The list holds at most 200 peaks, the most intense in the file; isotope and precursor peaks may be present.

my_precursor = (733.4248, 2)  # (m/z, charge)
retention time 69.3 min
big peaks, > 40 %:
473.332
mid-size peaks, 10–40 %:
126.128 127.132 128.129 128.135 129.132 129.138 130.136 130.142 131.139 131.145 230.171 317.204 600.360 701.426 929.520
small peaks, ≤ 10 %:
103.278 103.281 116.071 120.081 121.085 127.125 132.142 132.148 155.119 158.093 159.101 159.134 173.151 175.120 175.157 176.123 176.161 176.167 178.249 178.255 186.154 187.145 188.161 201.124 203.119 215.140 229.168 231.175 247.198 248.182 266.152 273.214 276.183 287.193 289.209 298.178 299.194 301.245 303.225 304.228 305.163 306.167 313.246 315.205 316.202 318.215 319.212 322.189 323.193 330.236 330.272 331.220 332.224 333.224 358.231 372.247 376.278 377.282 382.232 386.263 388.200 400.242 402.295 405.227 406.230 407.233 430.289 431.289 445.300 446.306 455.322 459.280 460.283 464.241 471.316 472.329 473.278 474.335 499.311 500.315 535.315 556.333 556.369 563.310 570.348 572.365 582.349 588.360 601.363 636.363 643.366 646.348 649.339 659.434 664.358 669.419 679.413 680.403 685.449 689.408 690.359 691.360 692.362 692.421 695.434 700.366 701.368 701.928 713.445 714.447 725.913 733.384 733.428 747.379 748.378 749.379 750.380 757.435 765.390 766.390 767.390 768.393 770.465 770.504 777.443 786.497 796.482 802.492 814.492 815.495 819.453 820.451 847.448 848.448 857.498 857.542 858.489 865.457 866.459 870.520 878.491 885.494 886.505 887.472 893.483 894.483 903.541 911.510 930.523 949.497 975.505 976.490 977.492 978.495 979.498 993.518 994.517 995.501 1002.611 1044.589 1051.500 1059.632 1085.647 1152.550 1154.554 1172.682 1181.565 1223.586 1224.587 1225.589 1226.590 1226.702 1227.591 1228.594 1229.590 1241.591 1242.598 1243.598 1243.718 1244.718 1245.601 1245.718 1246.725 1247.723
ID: [TMT6plex]-SM[Oxidation]VTITDPK[TMT6plex]
Estimated confidence: 0.99
Runners-up: -
Modifications: a TMT 6/10/11-plex tag on the N-terminus, oxidation on M2 and a TMT 6/10/11-plex tag on K9
Formula: C58[13C]8H114N12[15N]2O20S
Mass error: +5.9 ppm
Bond coverage: 8 of 8
From protein: Small ribosomal subunit protein uS11 (rpsK, B8G1Z2)
Protein positions: 30-38
Peptide ends: one end was not made by the enzyme
Order not shown by the fragments: none
Matched peaks: 473.332 y2, 929.520 b7-CH4SO, 230.171 intact tag, 130.136 reporter, 131.139 reporter, 129.132 reporter, 130.142 reporter, 131.145 reporter, 128.135 reporter, 126.128 reporter, 129.138 reporter, 701.426 precursor-CH4SO(2+), 127.132 reporter, 600.360 b4-CH4SO, 128.129 reporter, 317.204 b1, 127.125 reporter, 400.242 b2-CH4SO, 499.311 b3-CH4SO, 289.209 a1, 376.278 y1, 713.445 b5-CH4SO, 474.335 y2+i, 993.518 b7, 930.523 b7-CH4SO+i, 814.492 b6-CH4SO, 464.241 b2, 689.408 y4, 588.360 y3, 802.492 y5, 664.358 b4, 701.928 precursor-CH4SO(2+)+i, 903.541 y6, 231.175 intact tag+i, 733.428 precursor(2+), 563.310 b3, 535.315 a3, 132.142 reporter+i, 601.363 b4-CH4SO+i, 777.443 b5, 994.517 b7+i, 500.315 b3-CH4SO+i, 1085.647 y8-CH4SO, 1002.611 y7, 455.322 y2-H2O, 878.491 b6, 570.348 y3-H2O, 975.505 b7-H2O, 636.363 a4, 377.282 y1+i, 714.447 b5-CH4SO+i, 132.148 reporter+i, 646.348 b4-H2O, 815.495 b6-CH4SO+i

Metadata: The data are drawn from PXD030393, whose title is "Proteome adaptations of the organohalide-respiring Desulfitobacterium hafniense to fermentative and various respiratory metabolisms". Sample: Desulfitobacterium hafniense DCB-2. Conditions of this sample: strain: DCB-2; material: cells; extract: OFF-Gel peptide fraction; fraction: 07. Digested with trypsin. Mass spectrometer Orbitrap Fusion Lumos, fragmentation HCD.